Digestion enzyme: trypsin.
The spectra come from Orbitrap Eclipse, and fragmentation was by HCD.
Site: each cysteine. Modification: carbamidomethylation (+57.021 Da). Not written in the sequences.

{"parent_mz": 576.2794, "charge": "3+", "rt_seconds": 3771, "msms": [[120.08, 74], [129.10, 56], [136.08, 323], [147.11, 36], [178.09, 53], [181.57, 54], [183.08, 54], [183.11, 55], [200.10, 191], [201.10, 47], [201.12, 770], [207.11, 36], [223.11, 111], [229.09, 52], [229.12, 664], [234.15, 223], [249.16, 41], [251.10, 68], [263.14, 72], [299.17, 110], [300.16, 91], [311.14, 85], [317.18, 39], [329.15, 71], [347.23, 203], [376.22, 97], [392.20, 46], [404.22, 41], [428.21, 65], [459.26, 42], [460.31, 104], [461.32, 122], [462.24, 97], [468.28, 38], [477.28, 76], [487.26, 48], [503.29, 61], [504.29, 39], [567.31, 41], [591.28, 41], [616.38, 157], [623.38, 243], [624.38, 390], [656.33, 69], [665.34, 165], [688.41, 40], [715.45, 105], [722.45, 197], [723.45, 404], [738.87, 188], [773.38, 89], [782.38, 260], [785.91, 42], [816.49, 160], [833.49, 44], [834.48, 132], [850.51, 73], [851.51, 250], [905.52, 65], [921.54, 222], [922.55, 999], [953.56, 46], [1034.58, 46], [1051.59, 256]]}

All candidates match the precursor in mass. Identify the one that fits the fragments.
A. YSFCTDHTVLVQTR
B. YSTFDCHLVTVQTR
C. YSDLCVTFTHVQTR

The answer is A.

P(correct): 99%
Matched peaks: 136.08 [immonium Y], 782.38 [y13^2], 738.87 [y12^2], 665.34 [y11^2], 816.49 [y7], 616.38 [y5], 223.11 [a2], 715.45 [y6], 773.38 [y13-H2O^2], 477.28 [y8^2], 120.08 [immonium F], 656.33 [y11-H2O^2], 251.10 [b2], 503.29 [y4], 953.56 [y8], 404.22 [y3], 468.28 [y8-H2O^2]
Probably mixed in: VEAQVYILSK (2+), giving 147.11 [y1], 229.12 [b2], 234.15 [y2], 300.16 [b3], 347.23 [y3], 428.21 [b4], 460.31 [y4], 623.38 [y5], 722.45 [y6], 850.51 [y7], 921.54 [y8]